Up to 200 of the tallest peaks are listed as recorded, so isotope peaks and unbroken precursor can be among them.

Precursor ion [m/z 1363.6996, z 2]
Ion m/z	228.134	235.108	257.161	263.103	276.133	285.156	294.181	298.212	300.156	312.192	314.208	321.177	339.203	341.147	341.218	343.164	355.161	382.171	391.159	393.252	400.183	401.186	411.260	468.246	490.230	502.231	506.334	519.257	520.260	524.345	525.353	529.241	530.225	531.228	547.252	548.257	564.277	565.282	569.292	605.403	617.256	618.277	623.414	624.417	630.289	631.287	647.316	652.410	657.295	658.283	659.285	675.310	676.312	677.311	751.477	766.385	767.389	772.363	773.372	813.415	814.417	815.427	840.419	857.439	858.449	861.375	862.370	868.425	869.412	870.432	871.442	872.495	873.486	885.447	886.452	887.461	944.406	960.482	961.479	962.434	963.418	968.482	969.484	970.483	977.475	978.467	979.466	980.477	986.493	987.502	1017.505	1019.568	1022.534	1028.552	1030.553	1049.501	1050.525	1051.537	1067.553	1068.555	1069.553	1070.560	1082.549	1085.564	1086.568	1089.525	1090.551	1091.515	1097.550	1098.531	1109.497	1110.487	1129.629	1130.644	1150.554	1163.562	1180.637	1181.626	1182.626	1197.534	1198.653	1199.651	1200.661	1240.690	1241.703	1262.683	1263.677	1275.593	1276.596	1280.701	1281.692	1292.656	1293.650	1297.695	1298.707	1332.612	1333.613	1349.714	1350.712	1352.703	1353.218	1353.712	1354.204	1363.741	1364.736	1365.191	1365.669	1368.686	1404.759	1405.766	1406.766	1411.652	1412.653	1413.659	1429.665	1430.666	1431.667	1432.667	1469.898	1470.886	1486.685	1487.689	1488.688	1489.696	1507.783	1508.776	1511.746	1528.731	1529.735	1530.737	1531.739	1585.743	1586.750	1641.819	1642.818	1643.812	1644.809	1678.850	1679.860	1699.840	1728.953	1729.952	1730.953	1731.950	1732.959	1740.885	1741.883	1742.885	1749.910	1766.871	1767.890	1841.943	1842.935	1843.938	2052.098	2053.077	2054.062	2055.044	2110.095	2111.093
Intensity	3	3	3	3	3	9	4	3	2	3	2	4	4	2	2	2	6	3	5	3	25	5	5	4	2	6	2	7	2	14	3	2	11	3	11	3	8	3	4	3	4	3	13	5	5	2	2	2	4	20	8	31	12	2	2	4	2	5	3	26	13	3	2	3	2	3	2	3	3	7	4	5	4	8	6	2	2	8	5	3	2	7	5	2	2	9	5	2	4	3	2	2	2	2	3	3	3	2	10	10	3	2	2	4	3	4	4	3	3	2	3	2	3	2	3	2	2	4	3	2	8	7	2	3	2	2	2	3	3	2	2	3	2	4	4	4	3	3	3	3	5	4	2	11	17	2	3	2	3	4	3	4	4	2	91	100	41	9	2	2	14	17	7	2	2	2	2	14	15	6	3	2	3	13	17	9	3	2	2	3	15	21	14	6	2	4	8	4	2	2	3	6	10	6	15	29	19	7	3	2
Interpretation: [Carbamidomethyl]-GGIDFQPITVLVPGGEEFPFTFSSK (possible, 60%) / anything else (possible, 40%)
Neutral mass: 2725.385 Da
Peak assignments: 321.177: y3 | 468.246: y4 | 569.292: y5 | 813.415: y7 | 960.482: y8 | 1089.525: y9 | 1275.593: y11 | 1332.612: y12 | 1429.665: y13 | 1528.731: y14 | 1641.819: y15 | 1740.885: y16 | 1841.943: y17 | 285.156: b3 | 400.183: b4 | 547.252: b5 | 675.310: b6 | 772.363: b7 | 885.447: b8 | 986.493: b9 | 1085.564: b10 | 1198.653: b11 | 1411.652: y13-H2O | 382.171: b4-H2O | 529.241: b5-H2O | 657.295: b6-H2O | 658.283: b6-NH3 | 868.425: b8-NH3 | 968.482: b9-H2O | 1067.553: b10-H2O | 1180.637: b11-H2O | 1181.626: b11-NH3 | 1280.701: b12-NH3 | 257.161: a3 | 519.257: a5 | 647.316: a6 | 235.108: internal-FS | 263.103: internal-DF | 276.133: internal-FQ | 294.181: internal-PIT-H2O | 312.192: internal-PIT | 314.208: internal-ITV | 339.203: internal-QPI | 341.147: internal-PGGE | 391.159: internal-DFQ | 411.260: internal-PITV | 524.345: internal-PITVL | 617.256: internal-PGGEEF | 623.414: internal-PITVLV | 401.186: b4 M+1 | 520.260: a5 M+1 | 525.353: internal-PITVL M+1 | 548.257: b5 M+1 | 624.417: internal-PITVLV M+1 | 659.285: b6-NH3 M+1 | 676.312: b6 M+1 | 677.311: b6 M+2 | 773.372: b7 M+1 | 814.417: y7 M+1 | 815.427: y7 M+2 | 886.452: b8 M+1 | 887.461: b8 M+2 | 961.479: y8 M+1 | 969.484: b9-H2O M+1 | 970.483: b9-H2O M+2 | 987.502: b9 M+1 | 1068.555: b10-H2O M+1 | 1069.553: b10-H2O M+2 | 1070.560: b10-H2O M+3 | 1086.568: b10 M+1 | 1182.626: b11-NH3 M+1 | 1199.651: b11 M+1 | 1200.661: b11 M+2 | 1276.596: y11 M+1 | 1333.613: y12 M+1 | 1412.653: y13-H2O M+1 | 1413.659: y13-H2O M+2 | 1430.666: y13 M+1 | 1431.667: y13 M+2 | 1432.667: y13 M+3 | 1529.735: y14 M+1 | 1530.737: y14 M+2 | 1531.739: y14 M+3 | 1642.818: y15 M+1 | 1643.812: y15 M+2 | 1644.809: y15 M+3 | 1741.883: y16 M+1 | 1742.885: y16 M+2 | 1842.935: y17 M+1 | 1843.938: y17 M+2

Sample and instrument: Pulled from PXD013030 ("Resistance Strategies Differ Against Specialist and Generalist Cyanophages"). Cleaved with trypsin. Instrument: Q Exactive, HCD.